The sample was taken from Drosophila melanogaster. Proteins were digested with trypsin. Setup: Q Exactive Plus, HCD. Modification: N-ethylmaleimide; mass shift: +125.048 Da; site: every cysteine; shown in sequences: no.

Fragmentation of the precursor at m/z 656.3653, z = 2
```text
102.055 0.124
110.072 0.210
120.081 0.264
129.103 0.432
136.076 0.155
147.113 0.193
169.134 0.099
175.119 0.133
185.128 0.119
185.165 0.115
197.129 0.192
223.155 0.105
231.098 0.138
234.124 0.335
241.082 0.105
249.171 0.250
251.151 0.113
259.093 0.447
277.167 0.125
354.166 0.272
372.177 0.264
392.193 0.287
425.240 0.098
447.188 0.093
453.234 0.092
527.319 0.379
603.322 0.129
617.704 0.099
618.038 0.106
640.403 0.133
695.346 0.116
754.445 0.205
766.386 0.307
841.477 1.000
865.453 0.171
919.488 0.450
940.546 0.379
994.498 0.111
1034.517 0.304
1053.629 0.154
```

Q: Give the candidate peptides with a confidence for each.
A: EELVSNLGTIAR[Label:13C(6)15N(4)]
How sure: confident, 99%
Other contenders: none close

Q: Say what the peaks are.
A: 185.128 -> y(1), 527.319 -> y(5), 640.403 -> y(6), 754.445 -> y(7), 841.477 -> y(8), 940.546 -> y(9), 1053.629 -> y(10), 259.093 -> b(2), 372.177 -> b(3), 241.082 -> b(2)-H2O, 354.166 -> b(3)-H2O, 453.234 -> b(4)-H2O, 102.055 -> a(1), 231.098 -> a(2)